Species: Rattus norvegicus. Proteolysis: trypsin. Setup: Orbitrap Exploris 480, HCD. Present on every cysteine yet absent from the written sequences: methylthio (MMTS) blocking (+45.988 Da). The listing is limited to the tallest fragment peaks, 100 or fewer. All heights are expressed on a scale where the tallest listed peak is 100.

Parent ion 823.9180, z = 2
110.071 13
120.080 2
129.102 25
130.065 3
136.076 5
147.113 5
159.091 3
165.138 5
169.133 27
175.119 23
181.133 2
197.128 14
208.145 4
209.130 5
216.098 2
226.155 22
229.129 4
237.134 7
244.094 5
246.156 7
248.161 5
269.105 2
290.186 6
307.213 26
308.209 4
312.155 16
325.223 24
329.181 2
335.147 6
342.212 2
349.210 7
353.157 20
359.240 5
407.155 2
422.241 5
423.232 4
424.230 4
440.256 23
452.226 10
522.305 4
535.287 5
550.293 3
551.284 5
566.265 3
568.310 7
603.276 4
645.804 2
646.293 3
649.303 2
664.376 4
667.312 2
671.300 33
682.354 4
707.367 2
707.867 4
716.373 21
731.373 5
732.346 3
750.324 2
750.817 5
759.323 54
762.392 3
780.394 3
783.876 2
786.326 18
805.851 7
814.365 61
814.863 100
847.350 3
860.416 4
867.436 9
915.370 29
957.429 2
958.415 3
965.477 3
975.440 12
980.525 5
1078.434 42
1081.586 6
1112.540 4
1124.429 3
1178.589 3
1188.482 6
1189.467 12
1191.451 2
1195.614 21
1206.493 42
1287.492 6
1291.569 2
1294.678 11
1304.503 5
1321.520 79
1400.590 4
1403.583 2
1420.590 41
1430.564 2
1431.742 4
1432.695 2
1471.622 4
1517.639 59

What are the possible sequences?
SQHVNTLGQFWTTK
Probability: 0.99

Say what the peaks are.
| m/z | ion |
|---|---|
| 110.071 | imm H |
| 120.080 | imm F |
| 129.102 | y1-18 |
| 147.113 | y1 |
| 159.091 | imm W |
| 216.098 | b2 |
| 248.161 | y2 |
| 335.147 | b3-18 |
| 349.210 | y3 |
| 353.157 | b3 |
| 424.230 | a4 |
| 452.226 | b4 |
| 535.287 | y4 |
| 566.265 | b5 |
| 649.303 | b6-18 |
| 667.312 | b6 |
| 682.354 | y5 |
| 707.367 | y12-18^2 |
| 707.867 | y12-17^2 |
| 716.373 | y12^2 |
| 762.392 | b7-18 |
| 780.394 | b7 |
| 867.436 | y7 |
| 965.477 | b9 |
| 980.525 | y8 |
| 1112.540 | b10 |
| 1178.589 | y10-17 |
| 1195.614 | y10 |
| 1294.678 | y11 |
| 1431.742 | y12 |
Probably co-isolated: KPVDQYEDCYLAR (2+), giving y1 175.119, b2 226.155, y2 246.156, b3 325.223, y3 359.240, y4 522.305, b5 568.310, y5 671.300, b6 731.373, y6 786.326, b7 860.416, y7 915.370, b8 975.440, y8 1078.434, y9 1206.493, y10 1321.520, b11 1400.590, y11 1420.590, b12 1471.622, y12 1517.639